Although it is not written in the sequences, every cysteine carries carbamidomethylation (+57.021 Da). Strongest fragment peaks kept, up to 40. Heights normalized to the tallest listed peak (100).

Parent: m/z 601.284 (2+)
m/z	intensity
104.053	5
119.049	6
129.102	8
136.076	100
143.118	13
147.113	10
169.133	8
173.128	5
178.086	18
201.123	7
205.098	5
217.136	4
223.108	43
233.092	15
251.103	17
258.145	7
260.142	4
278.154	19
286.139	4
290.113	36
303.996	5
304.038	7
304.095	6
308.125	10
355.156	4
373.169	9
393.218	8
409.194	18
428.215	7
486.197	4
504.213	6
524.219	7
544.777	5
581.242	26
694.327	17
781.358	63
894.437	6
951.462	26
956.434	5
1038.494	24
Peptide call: YSGISLGDMMK
Confidence in the match: almost certain
Modifications: none
Formula: C51H84N12O17S2
Bonds covered: 10 of 10
Taxon: Helicobacter cinaedi
Measured neutral mass: 1200.553 Da
Stretches of unproven order: none
Labelled peaks: 147.11 y1, 278.15 y2, 409.19 y3, 524.22 y4, 581.24 y5, 694.33 y6, 781.36 y7, 894.44 y8, 951.46 y9, 1038.49 y10, 251.10 b2, 308.13 b3, 129.10 y1-H2O, 260.14 y2-H2O, 233.09 b2-H2O, 290.11 b3-H2O, 223.11 a2, 173.13 int(IS-CO), 201.12 int(IS), 258.15 int(SGI), 286.14 int(LGD), 304.10 int(GDM), 373.17 int(SLGD), 104.05 imm M, 136.08 imm Y

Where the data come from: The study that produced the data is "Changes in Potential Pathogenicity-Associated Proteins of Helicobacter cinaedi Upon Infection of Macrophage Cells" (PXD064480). The sample was sourced from Helicobacter cinaedi CCUG 18818 = ATCC BAA-847. Conditions of this sample: strain: ATCC BAA-847. The protease used was trypsin. Which instrument? Q Exactive HF.